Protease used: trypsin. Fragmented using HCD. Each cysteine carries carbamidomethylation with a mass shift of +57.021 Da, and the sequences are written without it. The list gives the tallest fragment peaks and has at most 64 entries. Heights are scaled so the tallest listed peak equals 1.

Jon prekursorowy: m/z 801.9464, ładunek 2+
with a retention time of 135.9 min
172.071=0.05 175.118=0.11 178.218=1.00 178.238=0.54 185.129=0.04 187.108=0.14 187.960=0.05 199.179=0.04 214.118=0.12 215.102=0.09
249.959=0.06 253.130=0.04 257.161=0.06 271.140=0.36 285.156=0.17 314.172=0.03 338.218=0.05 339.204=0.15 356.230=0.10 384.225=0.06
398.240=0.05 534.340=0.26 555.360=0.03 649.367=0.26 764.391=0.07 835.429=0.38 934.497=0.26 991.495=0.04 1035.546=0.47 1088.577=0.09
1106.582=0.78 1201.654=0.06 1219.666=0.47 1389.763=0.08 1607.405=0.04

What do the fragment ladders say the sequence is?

Precursor record: m/z 801.9464 | charge 2+ | neutral mass 1601.878 Da.

y fragments, read from the C-terminus, starting with one water and one proton (19.018):
y1 175.118: +156.100 = R
y(n) 534.340: +359.222 = a gap of unknown composition
y(n) 649.367: +115.027 = D
y(n) 764.391: +115.024 = D
y(n) 835.429: +71.038 = A
y(n) 934.497: +99.068 = V
y(n) 1035.546: +101.049 = T
y(n) 1106.582: +71.036 = A
y(n) 1219.666: +113.084 = L/I
y(n) 1389.763: +170.097 = tentatively A + V, or G + L/I, order unknown
Last y ion to MH+: 213.12 = tentatively G + R, or N + V, order unknown

From the N-terminus, the b series, with one proton (1.007) as its origin:
b2 214.118: +213.111 = tentatively G + R, or N + V, order unknown
b3 271.140: +57.022 = G
b4 384.225: +113.085 = L/I

Putting the steps together: [213.111]GLLATVADD[359.222]R. This is not a full sequence. Any L could be I.

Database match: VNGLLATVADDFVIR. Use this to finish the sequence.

213.111: VN, 213.111 by calculation
359.222: FVI, 359.221 by calculation
Calculated mass 1601.878 Da; observed 1601.878 Da.

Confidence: 0.99
Matched peaks:
1106.582  y10
1035.546  y9
1219.666  y11
835.429  y7
271.140  b3
649.367  y5
534.340  y4
934.497  y8
285.156  int(NGL)
214.118  b2
175.118  y1
356.230  a4
1088.577  y10-H2O
1389.763  y13
764.391  y6
384.225  b4
1201.654  y11-H2O
398.240  int(NGLL)
172.071  int(NG)
253.130  b3-H2O
185.129  int(LA)